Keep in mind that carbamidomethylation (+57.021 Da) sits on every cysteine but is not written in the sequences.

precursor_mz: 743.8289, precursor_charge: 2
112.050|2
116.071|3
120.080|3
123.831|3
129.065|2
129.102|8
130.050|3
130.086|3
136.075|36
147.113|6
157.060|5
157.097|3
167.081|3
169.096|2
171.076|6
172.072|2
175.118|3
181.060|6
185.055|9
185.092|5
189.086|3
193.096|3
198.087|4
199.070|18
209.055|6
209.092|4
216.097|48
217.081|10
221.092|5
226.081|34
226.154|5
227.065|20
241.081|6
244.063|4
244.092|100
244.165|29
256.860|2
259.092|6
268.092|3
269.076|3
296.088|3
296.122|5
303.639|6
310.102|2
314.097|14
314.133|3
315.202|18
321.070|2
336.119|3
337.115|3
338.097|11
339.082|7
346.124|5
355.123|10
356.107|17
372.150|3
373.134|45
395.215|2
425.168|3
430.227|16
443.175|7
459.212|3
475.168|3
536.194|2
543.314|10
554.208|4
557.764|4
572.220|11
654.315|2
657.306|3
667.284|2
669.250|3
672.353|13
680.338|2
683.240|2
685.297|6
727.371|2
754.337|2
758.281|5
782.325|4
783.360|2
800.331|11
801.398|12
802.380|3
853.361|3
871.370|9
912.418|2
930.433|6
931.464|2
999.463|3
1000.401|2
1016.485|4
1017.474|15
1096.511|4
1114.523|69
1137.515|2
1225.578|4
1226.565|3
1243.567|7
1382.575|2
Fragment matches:
- 129.10: y1-H2O
- 130.09: y1-NH3
- 147.11: y1
- 157.10: internal-PS-CO
- 167.08: internal-PS-H2O
- 169.10: internal-AP
- 185.09: internal-PS
- 189.09: internal-SE-CO
- 199.07: internal-SE-H2O
- 216.10: a2
- 217.08: internal-SE
- 226.08: b2-H2O
- 226.15: y2-H2O
- 227.07: b2-NH3
- 241.08: internal-EE-H2O
- 244.09: b2
- 244.17: y2
- 259.09: internal-EE
- 296.12: internal-EPS-H2O
- 314.13: internal-EPS
- 315.20: y3
- 346.12: internal-SEE
- 355.12: b3-H2O
- 356.11: b3-NH3
- 373.13: b3
- 430.23: y4
- 443.18: internal-EEPS
- 475.17: internal-SEEE
- 543.31: y5
- 557.76: y10 2+
- 572.22: internal-PSEEE
- 672.35: y6
- 685.30: internal-PSEEEI
- 801.40: y7
- 930.43: y8
- 999.46: y9-H2O
- 1017.47: y9
- 1096.51: y10-H2O
- 1114.52: y10
- 1243.57: y11
Ranking:
#1 NEEPSEEEIDAPK (confident, 99%)
Modified residues: none
Elemental formula: C61H95N15O28
Error: -2.6 ppm
Explained intensity: 70%
Bonds covered: 11 of 12
Protein match: Nucleolar RNA helicase 2 (DDX21, Q9NR30)
Species: Homo sapiens
Precursor neutral mass: 1485.643 Da
Order taken from the database: N1-E2

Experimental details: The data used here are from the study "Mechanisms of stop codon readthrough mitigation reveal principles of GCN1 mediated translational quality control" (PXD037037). The study's record names Caenorhabditis elegans and Homo sapiens. The digestion used trypsin. These are HCD spectra acquired on Q Exactive HF.